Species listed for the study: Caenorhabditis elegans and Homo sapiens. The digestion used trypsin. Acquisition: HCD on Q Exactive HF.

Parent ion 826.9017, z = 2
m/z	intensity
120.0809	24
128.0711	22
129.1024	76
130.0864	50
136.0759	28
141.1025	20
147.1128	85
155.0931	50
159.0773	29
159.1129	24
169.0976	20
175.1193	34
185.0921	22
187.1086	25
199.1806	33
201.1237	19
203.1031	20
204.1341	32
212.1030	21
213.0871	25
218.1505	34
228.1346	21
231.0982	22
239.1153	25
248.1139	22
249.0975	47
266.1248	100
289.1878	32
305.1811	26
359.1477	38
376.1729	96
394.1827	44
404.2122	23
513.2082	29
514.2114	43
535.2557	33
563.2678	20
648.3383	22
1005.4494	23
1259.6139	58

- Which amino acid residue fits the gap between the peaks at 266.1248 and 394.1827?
  The spacing comes out at 128.0579. That corresponds to glutamine (Q), residue mass 128.0586.

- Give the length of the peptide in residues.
  14 residues long.

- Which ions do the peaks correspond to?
  y1-H2O 129.1024
y1-NH3 130.0864
y1 147.1128
y2-NH3 201.1237
y2 218.1505
b2-H2O 248.1139
b2-NH3 249.0975
b2 266.1248
y3 289.1878
b3-H2O 376.1729
b3 394.1827
y4 404.2122
PWND internal 513.2082
y5 535.2557
y6 648.3383
b8 1005.4494
y11 1259.6139

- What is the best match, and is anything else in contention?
  HQQPWNDVIMDAAK
Certainty: secure, 99%

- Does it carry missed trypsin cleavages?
  It has none.

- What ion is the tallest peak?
  m/z 266.1248, ion b2, the first 2 residues (HQ), charge 1+.

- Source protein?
  Retinol dehydrogenase 13 (dhs-24, Q9U1Y6, Caenorhabditis elegans), residues 311 to 324.